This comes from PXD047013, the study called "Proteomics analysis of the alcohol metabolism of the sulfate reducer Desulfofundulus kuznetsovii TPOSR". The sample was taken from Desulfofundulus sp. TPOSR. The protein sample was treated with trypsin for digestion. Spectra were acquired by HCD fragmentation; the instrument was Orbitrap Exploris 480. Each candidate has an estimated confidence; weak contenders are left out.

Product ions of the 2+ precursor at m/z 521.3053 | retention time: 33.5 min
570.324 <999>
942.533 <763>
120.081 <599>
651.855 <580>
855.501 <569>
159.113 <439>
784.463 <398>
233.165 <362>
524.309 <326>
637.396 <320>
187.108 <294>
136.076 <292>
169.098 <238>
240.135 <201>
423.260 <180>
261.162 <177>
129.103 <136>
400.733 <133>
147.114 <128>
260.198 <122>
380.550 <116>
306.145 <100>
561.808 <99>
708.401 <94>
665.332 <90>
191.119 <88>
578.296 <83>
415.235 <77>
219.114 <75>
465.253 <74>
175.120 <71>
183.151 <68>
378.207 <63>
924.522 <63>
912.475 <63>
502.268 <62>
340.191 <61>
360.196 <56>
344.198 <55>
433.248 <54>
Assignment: VSAFLTYLK
Conf.: 99%
Elemental formula: C51H80N10O13 | Calculated mass: 1040.5906 Da | Bond coverage: 8 of 8
Annotation: 942.533 (y_8) | 120.081 (imm(F)) | 855.501 (y_7) | 159.113 (a_2) | 784.463 (y_6) | 233.165 (int. FL-CO) | 524.309 (y_4) | 637.396 (y_5) | 187.108 (b_2) | 136.076 (imm(Y)) | 169.098 (b_2-H2O) | 240.135 (b_3-H2O) | 423.260 (y_3) | 261.162 (int. FL) | 129.103 (y_1-H2O) | 147.114 (y_1) | 260.198 (y_2) | 306.145 (int. SAF) | 191.119 (int. AF-CO) | 219.114 (int. AF) | 924.522 (y_8-H2O) | 433.248 (int. AFLT)